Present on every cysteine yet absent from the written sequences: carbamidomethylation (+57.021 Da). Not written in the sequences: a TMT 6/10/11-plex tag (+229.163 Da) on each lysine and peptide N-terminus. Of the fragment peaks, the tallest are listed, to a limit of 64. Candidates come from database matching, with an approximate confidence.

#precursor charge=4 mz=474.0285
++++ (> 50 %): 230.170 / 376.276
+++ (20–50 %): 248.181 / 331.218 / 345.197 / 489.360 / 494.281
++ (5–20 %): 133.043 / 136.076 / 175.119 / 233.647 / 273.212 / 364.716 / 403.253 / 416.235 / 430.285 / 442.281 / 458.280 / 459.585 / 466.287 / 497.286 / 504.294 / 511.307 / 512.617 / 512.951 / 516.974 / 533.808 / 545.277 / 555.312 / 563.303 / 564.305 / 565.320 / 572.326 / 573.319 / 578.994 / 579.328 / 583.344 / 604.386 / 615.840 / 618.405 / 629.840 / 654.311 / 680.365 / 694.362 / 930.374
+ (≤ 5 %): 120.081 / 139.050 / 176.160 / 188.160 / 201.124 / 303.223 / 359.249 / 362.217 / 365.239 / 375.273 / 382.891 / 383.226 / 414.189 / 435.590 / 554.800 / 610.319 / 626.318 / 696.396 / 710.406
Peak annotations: 376.276 y1 | 489.360 y2 | 618.405 y3 | 533.808 y6++ | 583.344 y7++ | 516.974 y10+++ | 345.197 b1 | 458.280 b2 | 572.326 b3 | 364.716 b4++ | 382.891 b7+++ | 359.249 y1-NH3 | 565.320 b7-NH3++ | 629.840 b8-NH3++ | 694.362 b9-NH3++ | 430.285 a2 | 136.076 imm. Y | 230.170 whole tag | 383.226 b7+++ 13C
Call: DINRVYREELK
How sure: confident, 99%
Competing matches: none
PTMs: only the fixed ones
Backbone bonds with an ion: 9 of 10
Residues whose order the peaks leave open: Y6-R7

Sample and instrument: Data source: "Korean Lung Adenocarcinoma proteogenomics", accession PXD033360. The sample was taken from Homo sapiens. Sample conditions: material: lung tissue; clinical group: never-smoker lung adenocarcinoma without EGFR or ALK alteration; extract: tryptic peptides, high-pH reversed-phase fraction, global proteome; fraction: 18. The enzyme used for digestion was trypsin. These are HCD spectra acquired on Q Exactive.